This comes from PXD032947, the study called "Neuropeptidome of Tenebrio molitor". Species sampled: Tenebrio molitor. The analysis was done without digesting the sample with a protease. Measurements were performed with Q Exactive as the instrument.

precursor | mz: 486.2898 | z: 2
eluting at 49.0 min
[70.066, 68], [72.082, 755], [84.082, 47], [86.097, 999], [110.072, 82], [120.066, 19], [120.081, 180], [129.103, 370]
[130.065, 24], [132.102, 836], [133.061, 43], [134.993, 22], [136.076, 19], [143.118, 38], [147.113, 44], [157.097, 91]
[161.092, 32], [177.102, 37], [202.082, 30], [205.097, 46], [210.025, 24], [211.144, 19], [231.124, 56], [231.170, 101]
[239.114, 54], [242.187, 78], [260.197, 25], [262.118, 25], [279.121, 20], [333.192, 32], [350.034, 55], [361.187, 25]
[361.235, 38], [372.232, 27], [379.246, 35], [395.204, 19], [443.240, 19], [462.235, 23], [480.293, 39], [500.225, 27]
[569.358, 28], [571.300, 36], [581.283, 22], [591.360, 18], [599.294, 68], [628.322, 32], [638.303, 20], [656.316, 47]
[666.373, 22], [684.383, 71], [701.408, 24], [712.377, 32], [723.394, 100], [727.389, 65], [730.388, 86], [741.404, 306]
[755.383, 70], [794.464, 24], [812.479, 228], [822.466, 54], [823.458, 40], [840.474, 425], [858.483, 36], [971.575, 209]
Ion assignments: 132.102 -> y(1) | 231.170 -> y(2) | 730.388 -> y(7) | 858.483 -> y(8) | 242.187 -> b(2) | 379.246 -> b(3) | 480.293 -> b(4) | 684.383 -> b(6) | 741.404 -> b(7) | 840.474 -> b(8) | 712.377 -> y(7)-H2O | 361.235 -> b(3)-H2O | 666.373 -> b(6)-H2O | 723.394 -> b(7)-H2O | 822.466 -> b(8)-H2O | 812.479 -> a(8) | 129.103 -> internal GV-CO | 157.097 -> internal GV | 177.102 -> internal GF-CO | 205.097 -> internal GF | 239.114 -> internal HT | 262.118 -> internal GFG | 361.187 -> internal GFGV | 72.082 -> Imm-V | 84.082 -> Imm-K-NH3 | 86.097 -> Imm-L/I | 110.072 -> Imm-H | 120.081 -> Imm-F
Peptide candidates:
1) LKHTGFGVL (0.99)
PTMs: none
Chemical formula: C46H74N12O11
Error: +5.2 ppm
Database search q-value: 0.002
Protein: peptidylprolyl isomerase (GEV33_011488, A0A8J6HAP7)
Protein positions: 90-98
Protein's organism: Tenebrio molitor
Precursor neutral mass: 970.565 Da
Residues whose order the peaks leave open: G5-F6